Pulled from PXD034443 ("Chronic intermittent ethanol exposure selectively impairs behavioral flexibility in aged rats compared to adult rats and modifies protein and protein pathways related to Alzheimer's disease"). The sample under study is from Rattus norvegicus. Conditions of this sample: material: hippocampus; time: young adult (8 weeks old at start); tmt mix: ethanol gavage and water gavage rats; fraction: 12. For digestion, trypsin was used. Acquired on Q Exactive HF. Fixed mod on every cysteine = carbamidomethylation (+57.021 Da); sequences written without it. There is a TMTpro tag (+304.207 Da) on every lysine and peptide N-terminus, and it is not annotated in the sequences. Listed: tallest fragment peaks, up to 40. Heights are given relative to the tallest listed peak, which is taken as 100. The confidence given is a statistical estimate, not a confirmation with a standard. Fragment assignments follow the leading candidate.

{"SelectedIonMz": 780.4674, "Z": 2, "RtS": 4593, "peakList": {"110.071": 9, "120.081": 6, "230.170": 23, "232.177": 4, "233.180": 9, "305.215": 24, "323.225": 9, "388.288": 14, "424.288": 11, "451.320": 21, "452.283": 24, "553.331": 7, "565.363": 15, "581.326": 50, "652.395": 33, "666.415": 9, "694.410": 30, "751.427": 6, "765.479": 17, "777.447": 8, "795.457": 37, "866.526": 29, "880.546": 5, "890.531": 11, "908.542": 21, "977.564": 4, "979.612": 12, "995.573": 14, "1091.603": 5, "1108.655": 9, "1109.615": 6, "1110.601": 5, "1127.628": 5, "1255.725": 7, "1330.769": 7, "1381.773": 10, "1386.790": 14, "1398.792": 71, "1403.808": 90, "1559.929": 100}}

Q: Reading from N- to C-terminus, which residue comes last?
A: Lysine (K)

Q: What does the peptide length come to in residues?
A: Residues: 8.

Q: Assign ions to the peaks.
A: 451.32 is y1; 565.36 is y2; 652.40 is y3; 765.48 is y4; 866.53 is y5; 979.61 is y6; 1108.66 is y7; 452.28 is b1; 581.33 is b2; 694.41 is b3; 795.46 is b4; 908.54 is b5; 995.57 is b6; 1109.62 is b7; 777.45 is b4-H2O; 890.53 is b5-H2O; 977.56 is b6-H2O; 1091.60 is b7-H2O; 424.29 is a1; 553.33 is a2; 666.42 is a3; 880.55 is a5; 1559.93 is precursor; 120.08 is imm. F; 305.22 is tag ion

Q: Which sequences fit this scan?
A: FEITLSNK
Posterior probability: 0.99

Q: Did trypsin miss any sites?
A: Missed cleavages: none.

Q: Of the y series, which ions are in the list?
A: y1, y2, y3, y4, y5, y6 and y7.

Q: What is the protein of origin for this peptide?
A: Ras GTPase-activating protein 1 (Rasa1, P50904), residues 645 to 652.

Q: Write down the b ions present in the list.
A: b1, b2, b3, b4, b5, b6 and b7.